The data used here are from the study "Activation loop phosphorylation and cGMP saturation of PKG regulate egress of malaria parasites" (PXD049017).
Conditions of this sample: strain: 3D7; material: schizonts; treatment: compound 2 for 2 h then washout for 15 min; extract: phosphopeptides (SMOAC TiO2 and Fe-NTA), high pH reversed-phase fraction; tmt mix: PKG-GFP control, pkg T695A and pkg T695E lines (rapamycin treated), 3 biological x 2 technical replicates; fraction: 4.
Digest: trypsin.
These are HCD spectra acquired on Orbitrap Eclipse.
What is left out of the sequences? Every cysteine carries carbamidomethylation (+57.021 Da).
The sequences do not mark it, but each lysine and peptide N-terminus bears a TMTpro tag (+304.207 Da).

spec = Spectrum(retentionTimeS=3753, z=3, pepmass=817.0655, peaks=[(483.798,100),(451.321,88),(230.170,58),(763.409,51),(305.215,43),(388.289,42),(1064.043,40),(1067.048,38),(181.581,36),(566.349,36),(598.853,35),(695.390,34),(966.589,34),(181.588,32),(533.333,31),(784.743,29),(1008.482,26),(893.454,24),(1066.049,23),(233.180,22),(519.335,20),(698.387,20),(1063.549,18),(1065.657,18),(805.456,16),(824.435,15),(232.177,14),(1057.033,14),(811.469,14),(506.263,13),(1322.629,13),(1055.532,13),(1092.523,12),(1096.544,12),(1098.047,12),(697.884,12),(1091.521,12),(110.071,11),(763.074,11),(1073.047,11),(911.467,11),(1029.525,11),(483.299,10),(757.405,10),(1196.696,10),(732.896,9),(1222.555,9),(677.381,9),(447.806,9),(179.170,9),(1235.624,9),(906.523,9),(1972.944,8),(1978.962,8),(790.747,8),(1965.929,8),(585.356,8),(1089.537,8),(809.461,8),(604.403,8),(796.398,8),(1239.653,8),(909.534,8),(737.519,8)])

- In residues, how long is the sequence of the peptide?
  Its length is 12 residues.

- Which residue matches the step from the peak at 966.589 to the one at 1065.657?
  With a residue mass of 99.068, valine (V) matches the gap of 99.068.

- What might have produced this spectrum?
  KNDVMM[Oxidation]DS[Phospho]EEDK
Match confidence: high

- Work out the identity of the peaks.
  y1 = 451.32, y2 = 566.35, y3 = 695.39, y4 = 824.44, b1 = 737.52, b3 = 966.59, b3(2+) = 483.80, b4 = 1065.66, b4(2+) = 533.33, b5 = 1196.70, b5(2+) = 598.85, y3-18 = 677.38, y5-98 = 893.45, y6-98 = 1008.48, tag ion = 305.22

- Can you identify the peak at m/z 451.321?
  m/z 451.321 is identified as y1, representing the last residue (K), charge 1+.

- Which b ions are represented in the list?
  b1, b3, b4 and b5.

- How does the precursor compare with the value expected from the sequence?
  The calculated m/z comes out at 817.0651, for an error of +0.5 ppm.